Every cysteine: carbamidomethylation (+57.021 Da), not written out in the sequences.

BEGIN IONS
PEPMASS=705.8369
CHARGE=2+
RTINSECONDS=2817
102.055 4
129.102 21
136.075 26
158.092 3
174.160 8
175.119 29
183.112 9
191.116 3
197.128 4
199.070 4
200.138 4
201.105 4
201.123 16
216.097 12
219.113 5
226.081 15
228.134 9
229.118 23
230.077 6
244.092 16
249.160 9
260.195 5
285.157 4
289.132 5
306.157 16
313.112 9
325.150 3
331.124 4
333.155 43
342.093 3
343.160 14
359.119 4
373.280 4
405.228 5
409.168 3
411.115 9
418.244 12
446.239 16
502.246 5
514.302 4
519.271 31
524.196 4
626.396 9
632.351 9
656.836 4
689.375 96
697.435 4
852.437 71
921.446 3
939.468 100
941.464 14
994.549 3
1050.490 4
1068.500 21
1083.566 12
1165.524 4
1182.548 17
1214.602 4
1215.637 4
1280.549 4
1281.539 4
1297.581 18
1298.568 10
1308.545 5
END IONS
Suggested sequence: LDNESYGINVMR
Confidence in the match: 99%
Also possible: none found
Elemental formula: C59H95N17O21S
Theoretical neutral mass: 1409.6609 Da
Bonds covered: 11 of 11
Neutral mass: 1409.659 Da
Order not fixed by the main ion series: none
Peak annotations:
- 102.055: Imm-E
- 136.075: Imm-Y
- 158.092: y1-NH3
- 175.119: y1
- 200.138: int(IN-CO)
- 201.123: a2
- 216.097: int(NE-CO)
- 226.081: int(NE-H2O)
- 228.134: int(IN)
- 229.118: b2
- 230.077: int(DN)
- 244.092: int(NE)
- 285.157: int(GIN)
- 289.132: y2-NH3
- 306.157: y2
- 313.112: int(NES-H2O)
- 325.150: b3-H2O
- 331.124: int(NES)
- 343.160: b3
- 359.119: int(DNE)
- 405.228: y3
- 502.246: y4-NH3
- 519.271: y4
- 632.351: y5
- 689.375: y6
- 852.437: y7
- 939.468: y8
- 1050.490: y9-H2O
- 1068.500: y9
- 1165.524: y10-NH3
- 1182.548: y10
- 1280.549: y11-NH3
- 1297.581: y11

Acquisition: Peptides were produced with trypsin as the protease. These spectra were measured on Q Exactive.